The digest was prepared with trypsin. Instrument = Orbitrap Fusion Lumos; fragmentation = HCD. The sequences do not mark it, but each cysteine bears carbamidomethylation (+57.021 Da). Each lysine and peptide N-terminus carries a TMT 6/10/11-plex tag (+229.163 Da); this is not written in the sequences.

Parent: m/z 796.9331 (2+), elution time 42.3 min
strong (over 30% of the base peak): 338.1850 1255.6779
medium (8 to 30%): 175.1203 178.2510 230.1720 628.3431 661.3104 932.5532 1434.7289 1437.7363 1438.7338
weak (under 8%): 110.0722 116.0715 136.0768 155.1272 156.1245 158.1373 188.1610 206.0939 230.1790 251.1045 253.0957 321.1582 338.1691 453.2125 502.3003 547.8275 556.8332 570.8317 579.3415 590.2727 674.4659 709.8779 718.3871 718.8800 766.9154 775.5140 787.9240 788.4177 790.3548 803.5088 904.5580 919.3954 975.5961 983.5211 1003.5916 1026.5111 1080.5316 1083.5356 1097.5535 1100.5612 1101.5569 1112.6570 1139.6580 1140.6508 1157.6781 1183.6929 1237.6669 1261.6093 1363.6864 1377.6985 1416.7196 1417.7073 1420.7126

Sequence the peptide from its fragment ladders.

The precursor m/z of 796.9331 at charge 2+ translates to a neutral mass of 1591.852 Da.

y series from the C-terminal end, starting value H2O + H+ (19.018):
y1 175.1203: +156.1025 = R
y2 338.1850: +163.0647 = Y
y3 453.2125: +115.0275 = D
y4 590.2727: +137.0602 = H
y5 661.3104: +71.0377 = A
y6 790.3548: +129.0444 = E
y7 919.3954: +129.0406 = E
The whole peptide (MH+) lies 673.46 above the last y ion, matching perhaps K(+229.16) + S, after taking off the terminal +229.16 (order unknown)

The b ions, taken from the N-terminus, build up from a proton (1.007):
b2 674.4659: +673.4586 = perhaps K(+229.16) + S, after taking off the terminal +229.16 (order unknown)
b3 803.5088: +129.0429 = E
b4 932.5532: +129.0444 = E
b5 1003.5916: +71.0384 = A
b6 1140.6508: +137.0592 = H
b7 1255.6779: +115.0271 = D
Going from the last b ion to the whole peptide (MH+ minus water): 319.17 = perhaps R + Y (order unknown)

Combined: {673.4586}EEAHDYR. These steps give only the mass of each gap.

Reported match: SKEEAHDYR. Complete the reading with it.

The gap of 673.4586 is (+229.16)-SK(+229.16), calculated 673.453.
Its calculated mass is 1591.836 Da, and the precursor gives 1591.852.

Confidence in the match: 99%
Annotation: 110.0722 (immonium H), 136.0768 (immonium Y), 175.1203 (y_1), 230.1720 (tag ion), 253.0957 (int HD), 321.1582 (y_2-17), 338.1850 (y_2), 453.2125 (y_3), 502.3003 (b_5(2+)), 570.8317 (b_6(2+)), 590.2727 (y_4), 628.3431 (b_7(2+)), 661.3104 (y_5), 674.4659 (b_2), 709.8779 (b_8(2+)), 775.5140 (a_3), 787.9240 (parent-18(2+)), 788.4177 (parent-17(2+)), 790.3548 (y_6), 803.5088 (b_3), 904.5580 (a_4), 919.3954 (y_7), 932.5532 (b_4), 975.5961 (a_5), 1003.5916 (b_5), 1112.6570 (a_6), 1140.6508 (b_6), 1237.6669 (b_7-18), 1255.6779 (b_7)